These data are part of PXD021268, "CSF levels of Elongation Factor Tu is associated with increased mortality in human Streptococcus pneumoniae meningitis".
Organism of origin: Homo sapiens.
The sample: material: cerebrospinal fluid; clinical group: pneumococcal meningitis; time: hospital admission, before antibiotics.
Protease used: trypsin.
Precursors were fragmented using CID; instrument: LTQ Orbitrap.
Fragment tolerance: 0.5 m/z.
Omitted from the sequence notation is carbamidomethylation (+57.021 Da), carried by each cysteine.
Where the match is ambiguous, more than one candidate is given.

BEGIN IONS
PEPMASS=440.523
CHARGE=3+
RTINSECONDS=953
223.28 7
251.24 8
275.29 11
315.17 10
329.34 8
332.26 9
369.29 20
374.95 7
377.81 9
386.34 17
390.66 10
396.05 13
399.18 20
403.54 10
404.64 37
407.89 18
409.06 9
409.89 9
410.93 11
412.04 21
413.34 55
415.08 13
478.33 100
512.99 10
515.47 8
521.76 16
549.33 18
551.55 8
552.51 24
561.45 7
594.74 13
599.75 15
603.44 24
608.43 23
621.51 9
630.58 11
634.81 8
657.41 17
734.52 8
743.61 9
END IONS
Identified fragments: y4 478.33, y5 549.33, y5^2 275.29, y6^2 332.26, y10^2 603.44, b3 415.08, b5 657.41, b5^2 329.34, b6^2 386.34
Rank 1: NYHLENAGCNK
Probability correct: 0.90
Alternatives: none
Modified residues: only the fixed ones
Elemental formula: C54H82N18O19S
Monoisotopic mass: 1318.5724 Da
Backbone bonds with an ion: 5 of 10
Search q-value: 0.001
Protein: Plastin-2 (LCP1, P13796)
Position in protein: 275-285
Species: Homo sapiens
Measured neutral mass: 1318.547 Da
Peptide ends: one end was not made by the enzyme
Order not shown by the fragments: Y2-H3, L4-E5, G8-K11